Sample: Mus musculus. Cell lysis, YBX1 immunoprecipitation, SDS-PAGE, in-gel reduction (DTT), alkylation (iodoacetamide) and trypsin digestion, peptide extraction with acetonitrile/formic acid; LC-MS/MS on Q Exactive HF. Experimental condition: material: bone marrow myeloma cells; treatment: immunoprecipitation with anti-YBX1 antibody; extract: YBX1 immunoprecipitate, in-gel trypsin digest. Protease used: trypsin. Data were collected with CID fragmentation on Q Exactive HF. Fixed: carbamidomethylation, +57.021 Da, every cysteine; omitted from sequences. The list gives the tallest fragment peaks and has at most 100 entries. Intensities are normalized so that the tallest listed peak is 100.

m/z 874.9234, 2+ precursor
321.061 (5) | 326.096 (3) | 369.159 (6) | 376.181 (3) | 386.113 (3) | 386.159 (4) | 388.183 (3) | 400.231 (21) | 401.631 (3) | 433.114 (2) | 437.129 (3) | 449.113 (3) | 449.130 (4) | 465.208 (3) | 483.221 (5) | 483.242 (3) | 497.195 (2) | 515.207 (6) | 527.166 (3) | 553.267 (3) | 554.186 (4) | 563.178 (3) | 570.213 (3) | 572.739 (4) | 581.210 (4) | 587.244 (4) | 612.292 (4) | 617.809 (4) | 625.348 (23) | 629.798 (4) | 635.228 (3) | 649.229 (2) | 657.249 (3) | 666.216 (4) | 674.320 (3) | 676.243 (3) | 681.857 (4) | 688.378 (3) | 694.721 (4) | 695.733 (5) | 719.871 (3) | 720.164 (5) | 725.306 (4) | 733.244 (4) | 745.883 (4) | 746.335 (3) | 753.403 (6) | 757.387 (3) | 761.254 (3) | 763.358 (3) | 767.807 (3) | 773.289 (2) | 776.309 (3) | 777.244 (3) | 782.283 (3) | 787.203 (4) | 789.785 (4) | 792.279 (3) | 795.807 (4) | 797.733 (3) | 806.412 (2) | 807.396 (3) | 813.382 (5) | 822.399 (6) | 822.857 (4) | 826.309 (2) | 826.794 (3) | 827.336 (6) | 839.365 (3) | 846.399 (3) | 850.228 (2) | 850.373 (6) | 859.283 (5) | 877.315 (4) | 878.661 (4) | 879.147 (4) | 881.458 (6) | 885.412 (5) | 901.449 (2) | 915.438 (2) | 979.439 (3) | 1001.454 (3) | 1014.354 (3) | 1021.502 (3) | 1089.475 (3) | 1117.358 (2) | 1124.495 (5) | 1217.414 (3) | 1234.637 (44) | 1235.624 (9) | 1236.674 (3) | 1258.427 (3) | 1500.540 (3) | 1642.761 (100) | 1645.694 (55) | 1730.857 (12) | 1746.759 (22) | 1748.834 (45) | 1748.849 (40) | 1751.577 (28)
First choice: EEQQPQQQQPQPQR (almost certain)
Modified residues: none
Molecular formula: C71H113N25O27
Calculated monoisotopic mass: 1747.8238 Da
Error: +4.8 ppm
Explained intensity: 25%
Bond coverage: 7 of 13
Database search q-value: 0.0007
Source protein: Double-strand-break repair protein rad21 homolog (Rad21, Q61550)
Location: 428-441
Precursor neutral mass: 1747.832 Da
Peak identities:
1748.834: p
1234.637: y(10)
625.348: y(5)
400.231: y(3)
515.207: b(4)
881.458: y(7)
850.373: b(7)-H2O
753.403: y(6)
1124.495: b(9)
617.809: y(10)(2+)
745.883: y(12)(2+)
681.857: y(11)(2+)
497.195: b(4)-H2O